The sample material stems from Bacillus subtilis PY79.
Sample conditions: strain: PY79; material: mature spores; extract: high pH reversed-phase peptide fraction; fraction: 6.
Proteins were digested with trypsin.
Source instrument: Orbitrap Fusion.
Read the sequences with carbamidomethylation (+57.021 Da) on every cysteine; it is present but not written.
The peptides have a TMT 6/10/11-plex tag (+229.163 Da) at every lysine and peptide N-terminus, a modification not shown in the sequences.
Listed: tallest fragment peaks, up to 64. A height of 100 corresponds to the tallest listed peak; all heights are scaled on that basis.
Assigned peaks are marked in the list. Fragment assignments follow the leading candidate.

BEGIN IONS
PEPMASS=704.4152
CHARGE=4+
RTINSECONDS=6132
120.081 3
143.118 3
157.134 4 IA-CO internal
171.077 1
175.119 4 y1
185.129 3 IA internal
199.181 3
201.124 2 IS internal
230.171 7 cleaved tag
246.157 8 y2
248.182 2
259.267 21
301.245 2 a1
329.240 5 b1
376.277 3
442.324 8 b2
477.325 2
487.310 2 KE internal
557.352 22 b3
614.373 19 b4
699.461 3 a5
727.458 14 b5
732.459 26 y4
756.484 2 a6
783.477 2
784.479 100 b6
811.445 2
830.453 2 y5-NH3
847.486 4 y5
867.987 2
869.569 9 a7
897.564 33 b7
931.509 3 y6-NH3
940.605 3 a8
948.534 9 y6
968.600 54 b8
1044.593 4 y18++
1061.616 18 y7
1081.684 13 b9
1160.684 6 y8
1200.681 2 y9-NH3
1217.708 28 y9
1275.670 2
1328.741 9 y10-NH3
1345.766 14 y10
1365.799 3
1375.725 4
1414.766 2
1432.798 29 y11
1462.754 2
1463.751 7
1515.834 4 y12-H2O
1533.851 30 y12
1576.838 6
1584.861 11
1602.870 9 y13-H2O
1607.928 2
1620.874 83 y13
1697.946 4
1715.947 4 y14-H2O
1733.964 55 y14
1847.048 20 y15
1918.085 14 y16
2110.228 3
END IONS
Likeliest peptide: VLN[+0.9840]GLGIAIISTSQGVLTDKEAR
Estimated confidence: near certain
Runners-up: none
Elemental formula: C118[13C]8H218N30[15N]2O39
Precursor error: +1.7 ppm
Intensity explained: 88%
Protein: Small ribosomal subunit protein uS8 (rpsH, P12879)
Protein positions: 97-119
Protein's organism: Bacillus subtilis